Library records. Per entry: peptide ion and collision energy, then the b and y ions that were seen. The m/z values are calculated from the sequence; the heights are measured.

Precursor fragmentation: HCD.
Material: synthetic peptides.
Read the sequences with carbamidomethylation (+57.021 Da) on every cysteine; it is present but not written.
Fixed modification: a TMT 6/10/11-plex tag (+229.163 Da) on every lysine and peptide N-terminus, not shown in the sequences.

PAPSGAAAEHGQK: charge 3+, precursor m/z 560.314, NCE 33
349.711|939 = y(4)++
376.276|270 = y(1)
398.260|130 = b(2)
414.232|90 = y(5)++
449.751|80 = y(6)++
504.334|240 = y(2)
559.793|669 = b(10)++
561.356|999 = y(3)
588.304|210 = b(11)++
641.341|260 = y(11)++
652.333|90 = b(12)++
698.415|340 = y(4)
710.403|230 = b(6)
781.441|170 = b(7)
827.457|120 = y(5)
852.478|330 = b(8)
898.494|90 = y(6)
981.520|559 = b(9)

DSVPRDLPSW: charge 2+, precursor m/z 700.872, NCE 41
205.097|112 = y(1)
292.129|312 = y(2)
345.197|362 = b(1)
389.182|262 = y(3)
392.729|112 = b(5)++
432.229|612 = b(2)
450.243|774 = b(6)++
506.785|37 = b(7)++
531.298|999 = b(3)
598.827|75 = b(9)++
628.350|50 = b(4)
870.447|599 = y(7)
899.478|87 = b(6)
969.515|100 = y(8)
1012.562|37 = b(7)
1056.547|799 = y(9)

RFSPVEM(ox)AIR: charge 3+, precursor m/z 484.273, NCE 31
175.119|999 = y(1)
193.639|200 = b(1)++
267.173|111 = b(2)++
288.203|67 = y(2)
310.690|377 = b(3)++
359.240|222 = y(3)
386.271|22 = b(1)
408.750|333 = b(5)++
416.223|89 = y(7)++
473.271|688 = b(6)++
506.276|178 = y(4)
546.789|377 = b(7)++
582.308|488 = b(8)++
620.372|44 = b(3)
635.318|311 = y(5)
638.850|155 = b(9)++
734.387|67 = y(6)
816.493|44 = b(5)
831.439|89 = y(7)
918.471|22 = y(8)
945.536|44 = b(6)
1163.608|22 = b(8)

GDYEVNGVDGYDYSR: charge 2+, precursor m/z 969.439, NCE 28
175.119|140 = y(1)
262.151|60 = y(2)
402.219|390 = b(2)
425.214|549 = y(3)
540.241|60 = y(4)
565.282|70 = b(3)
694.325|230 = b(4)
760.326|999 = y(6)
793.393|160 = b(5)
875.353|70 = y(7)
907.436|150 = b(6)
964.457|80 = b(7)
1031.443|90 = y(9)
1145.486|70 = y(10)
1178.553|589 = b(9)
1244.554|90 = y(11)
1513.664|190 = b(12)
1536.660|140 = y(13)

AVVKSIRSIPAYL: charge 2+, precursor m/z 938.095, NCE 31
295.165|140 = y(2)
301.207|200 = b(1)
400.276|180 = b(2)
463.255|480 = y(4)
499.344|120 = b(3)
528.863|40 = b(6)++
606.913|210 = b(7)++
650.429|300 = b(8)++
688.927|50 = y(10)++
706.971|999 = b(9)++
738.461|70 = y(11)++
755.498|150 = b(10)++
787.995|160 = y(12)++
791.016|500 = b(11)++
819.472|60 = y(7)
856.602|130 = b(4)
872.548|809 = b(12)++
932.556|60 = y(8)
943.634|60 = b(5)
1019.588|160 = y(9)
1056.718|60 = b(6)
1376.846|110 = y(10)
1412.935|250 = b(9)
1475.915|130 = y(11)
1574.983|80 = y(12)

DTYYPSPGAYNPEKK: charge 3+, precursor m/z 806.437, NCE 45
345.197|629 = b(1)
367.270|20 = y(2)++
376.276|290 = y(1)
446.245|769 = b(2)
480.318|130 = y(4)++
609.308|999 = b(3)
618.871|20 = y(6)++
654.390|20 = y(7)++
682.901|10 = y(8)++
731.427|40 = y(9)++
733.534|130 = y(2)
772.371|639 = b(4)
862.576|40 = y(3)
869.424|50 = b(5)
956.456|130 = b(6)
959.629|260 = y(4)
1073.672|50 = y(5)
1110.531|30 = b(8)
1181.568|20 = b(9)
1236.735|20 = y(6)
1364.794|10 = y(8)

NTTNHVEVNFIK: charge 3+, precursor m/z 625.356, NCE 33
344.213|20 = b(1)
376.276|310 = y(1)
399.209|999 = b(5)++
445.261|10 = b(2)
448.743|300 = b(6)++
489.360|240 = y(2)
513.264|609 = b(7)++
546.308|40 = b(3)
562.799|120 = b(8)++
607.858|10 = y(8)++
619.820|110 = b(9)++
636.428|140 = y(3)
660.351|350 = b(4)
693.354|40 = b(10)++
750.471|190 = y(4)
797.410|80 = b(5)
849.540|100 = y(5)
978.582|150 = y(6)
1077.651|20 = y(7)

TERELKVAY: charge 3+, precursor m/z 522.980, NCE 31
182.081|629 = y(1)
253.118|407 = y(2)
308.684|296 = b(3)++
331.218|111 = b(1)
373.206|407 = b(4)++
460.260|703 = b(2)
554.340|999 = y(7)++
608.377|185 = b(6)++
616.362|259 = b(3)
618.861|185 = y(8)++
693.429|259 = b(8)++
709.445|444 = y(4)
822.529|296 = y(5)
858.488|222 = b(5)
951.571|370 = y(6)

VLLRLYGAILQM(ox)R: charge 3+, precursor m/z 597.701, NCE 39
175.119|742 = y(1)
329.239|257 = b(1)
356.258|485 = b(4)++
412.800|71 = b(5)++
442.323|357 = b(2)
450.213|43 = y(3)
494.331|57 = b(6)++
522.842|100 = b(7)++
555.407|200 = b(3)
558.361|514 = b(8)++
563.297|100 = y(4)
614.903|999 = b(9)++
671.445|785 = b(10)++
676.381|43 = y(5)
731.932|43 = y(12)++
735.474|585 = b(11)++
747.418|29 = y(6)
804.440|86 = y(7)
808.992|43 = b(12)++
1115.714|29 = b(8)
1228.798|57 = b(9)
1341.882|43 = b(10)

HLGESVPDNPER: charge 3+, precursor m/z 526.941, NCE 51
175.119|310 = y(1)
184.118|60 = b(1)++
240.660|50 = b(2)++
269.171|120 = b(3)++
304.162|20 = y(2)
333.692|40 = b(4)++
367.229|999 = b(1)
377.208|10 = b(5)++
401.214|130 = y(3)
480.313|160 = b(2)
515.257|290 = y(4)
537.335|180 = b(3)
630.284|80 = y(5)
666.377|130 = b(4)
727.337|100 = y(6)
753.409|30 = b(5)

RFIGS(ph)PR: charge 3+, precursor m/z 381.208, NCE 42
136.589|10 = y(2)++
175.119|999 = y(1)
193.639|789 = b(1)++
267.173|270 = b(2)++
272.172|959 = y(2)
323.716|140 = b(3)++
352.226|220 = b(4)++
386.271|120 = b(1)
533.340|90 = b(2)
646.424|20 = b(3)
703.445|20 = b(4)

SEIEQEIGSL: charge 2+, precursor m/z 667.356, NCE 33
132.102|160 = y(1)
219.134|240 = y(2)
276.155|90 = y(3)
317.202|30 = b(1)
389.239|50 = y(4)
446.245|100 = b(2)
559.329|360 = b(3)
688.371|460 = b(4)
816.430|360 = b(5)
945.473|999 = b(6)
1058.557|200 = b(7)
1115.578|130 = b(8)